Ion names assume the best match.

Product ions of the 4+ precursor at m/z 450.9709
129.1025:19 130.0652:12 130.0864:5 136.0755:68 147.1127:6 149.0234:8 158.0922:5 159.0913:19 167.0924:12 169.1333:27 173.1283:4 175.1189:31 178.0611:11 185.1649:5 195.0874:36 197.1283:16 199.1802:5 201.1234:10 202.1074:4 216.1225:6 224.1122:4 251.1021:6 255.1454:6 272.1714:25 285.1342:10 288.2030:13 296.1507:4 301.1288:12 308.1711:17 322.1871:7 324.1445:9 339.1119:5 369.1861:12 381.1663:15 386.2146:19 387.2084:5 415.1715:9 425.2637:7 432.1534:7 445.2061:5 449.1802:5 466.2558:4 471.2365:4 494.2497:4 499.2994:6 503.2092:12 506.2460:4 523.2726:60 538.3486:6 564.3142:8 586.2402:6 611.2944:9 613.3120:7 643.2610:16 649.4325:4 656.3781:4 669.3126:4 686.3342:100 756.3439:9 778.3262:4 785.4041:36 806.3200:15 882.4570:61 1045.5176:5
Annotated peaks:
mz,ion
175.12,y1
272.17,y2
386.21,y3
523.27,y4
686.33,y5
785.40,y6
882.46,y7
1045.52,y8
308.17,b3
494.25,b4
756.34,b6
158.09,y1-NH3
255.15,y2-NH3
369.19,y3-NH3
506.25,y4-NH3
669.31,y5-NH3
466.26,a4
167.09,internal GH-CO
169.13,internal PV-CO
195.09,internal GH
197.13,internal PV
296.15,internal HW-CO
301.13,internal YH
324.14,internal HW
381.17,internal GHW
415.17,internal YHN
449.18,internal WFD
586.24,internal HWFD
611.29,internal PVYHN
136.08,imm. Y
159.09,imm. W
Putative peptide: IGHWFDYPVYHNPR [99%]
Calculated monoisotopic mass: 1799.8532 Da
Precursor error: +0.7 ppm
Bonds covered: 10 of 13
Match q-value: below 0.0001
Source protein: NADH dehydrogenase [ubiquinone] 1 alpha subcomplex subunit 13 (G4LXG8)
Residues: 104-117
Protein's organism: Schistosoma mansoni
Neutral mass: 1799.854 Da

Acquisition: The specimen is from Schistosoma mansoni. Adult worms perfused from mice at 45 days, fixed in RNAlater, microdissected; sonicated, RapiGest denaturation, reduction/alkylation, trypsin digestion; nano-LC-MS/MS DDA on Q Exactive HF, Orbitrap Fusion (CID/HCD) or Q Exactive (geLC). Experimental condition: material: male head; time: adult, 45 days after mouse infection; sex: male. Proteins were digested with trypsin.